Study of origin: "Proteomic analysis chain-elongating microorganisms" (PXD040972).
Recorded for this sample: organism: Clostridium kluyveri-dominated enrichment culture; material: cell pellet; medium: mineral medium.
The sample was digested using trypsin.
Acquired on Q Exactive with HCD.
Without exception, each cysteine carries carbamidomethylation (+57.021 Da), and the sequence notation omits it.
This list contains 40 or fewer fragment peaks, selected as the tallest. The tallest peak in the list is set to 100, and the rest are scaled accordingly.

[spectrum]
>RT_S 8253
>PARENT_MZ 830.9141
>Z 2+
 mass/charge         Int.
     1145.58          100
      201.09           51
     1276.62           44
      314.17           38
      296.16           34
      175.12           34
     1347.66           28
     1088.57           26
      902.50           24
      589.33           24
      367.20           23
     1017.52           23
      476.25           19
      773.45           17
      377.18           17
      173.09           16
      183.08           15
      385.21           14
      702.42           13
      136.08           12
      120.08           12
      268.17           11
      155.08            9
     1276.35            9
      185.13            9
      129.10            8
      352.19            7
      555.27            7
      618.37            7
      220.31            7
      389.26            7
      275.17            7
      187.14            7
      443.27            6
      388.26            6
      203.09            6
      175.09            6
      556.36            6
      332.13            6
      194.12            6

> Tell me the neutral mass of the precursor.
Applying (m/z − 1.00728) × 2 yields 1659.814 Da.

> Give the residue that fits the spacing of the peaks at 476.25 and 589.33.
Gap of 113.08 observed, consistent with residue mass 113.08 for leucine or isoleucine (L/I).

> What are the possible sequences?
EALAMGADEAILVSDR (0.99)

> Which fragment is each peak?
- a2, 173.09
- internal AM-28, 175.09
- y1, 175.12
- b2-18, 183.08
- internal AL, 185.13
- b2, 201.09
- internal AM, 203.09
- b3-18, 296.16
- b3, 314.17
- b4-18, 367.20
- y3, 377.18
- b4, 385.21
- y4, 476.25
- b6-18, 555.27
- y5, 589.33
- y7, 773.45
- y8, 902.50
- y9, 1017.52
- y10, 1088.57
- y11, 1145.58
- y12, 1276.62
- y13, 1347.66

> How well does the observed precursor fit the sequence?
Compared with the calculated m/z (830.9142), the error amounts to -0.1 ppm.

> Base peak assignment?
At m/z 1145.58 the ion is y11, which denotes the last 11 residues (GADEAILVSDR), charge 1+.